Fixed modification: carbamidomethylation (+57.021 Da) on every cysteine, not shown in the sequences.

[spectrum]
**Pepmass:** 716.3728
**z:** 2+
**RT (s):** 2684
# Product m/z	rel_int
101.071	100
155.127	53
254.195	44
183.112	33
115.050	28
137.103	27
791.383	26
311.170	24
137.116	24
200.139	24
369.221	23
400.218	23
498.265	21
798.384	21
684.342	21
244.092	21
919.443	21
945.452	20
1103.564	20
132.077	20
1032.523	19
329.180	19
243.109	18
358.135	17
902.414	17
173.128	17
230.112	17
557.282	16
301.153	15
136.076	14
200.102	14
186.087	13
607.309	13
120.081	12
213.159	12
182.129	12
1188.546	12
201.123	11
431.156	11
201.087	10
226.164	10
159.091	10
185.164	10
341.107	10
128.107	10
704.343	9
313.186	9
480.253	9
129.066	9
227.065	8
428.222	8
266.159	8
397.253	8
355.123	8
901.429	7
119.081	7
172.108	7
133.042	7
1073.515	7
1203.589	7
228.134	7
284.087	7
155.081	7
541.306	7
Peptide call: VTQAIQSFCLEK(+8)
Match confidence: very strong
Modifications: a heavy SILAC label on K12
Elemental formula: C56[13C]6H102N14[15N]2O20S
Matched intensity: 46%
Bond coverage: 9 of 11
Protein match: Double-strand break repair protein MRE11 (MRE11, P49959)
Protein's organism: Homo sapiens
Precursor neutral mass: 1430.731 Da
Order not shown by the fragments: V1-T2, L10-E11
Peaks accounted for:
immonium Q	101.07
y1	155.13
b2-18	183.11
y6	791.38
b3-18	311.17
y1-18	137.12
b4	400.22
y7	919.44
y9	1103.56
y8	1032.52
b3	329.18
y7-17	902.41
a2	173.13
y4	557.28
y10-18^2	607.31
immonium F	120.08
b2	201.12
y5	704.34
int QAI	313.19
y2-18	266.16
y3	397.25
y7-18	901.43
immonium C(cam)	133.04

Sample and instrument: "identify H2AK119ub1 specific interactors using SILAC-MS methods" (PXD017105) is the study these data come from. The sample was prepared from Homo sapiens. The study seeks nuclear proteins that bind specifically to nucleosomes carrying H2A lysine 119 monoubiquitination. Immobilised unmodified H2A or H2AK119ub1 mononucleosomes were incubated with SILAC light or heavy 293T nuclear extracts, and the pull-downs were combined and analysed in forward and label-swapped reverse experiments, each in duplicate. Sample conditions: strain: HEK293T; material: nuclear extract pull-down; extract: mononucleosome pull-down, in-gel digest; bait: H2AK119ub1 mononucleosome and unmodified H2A mononucleosome mixed. Proteolysis was carried out with trypsin. The instrument in this experiment was Q Exactive; ions were fragmented by HCD.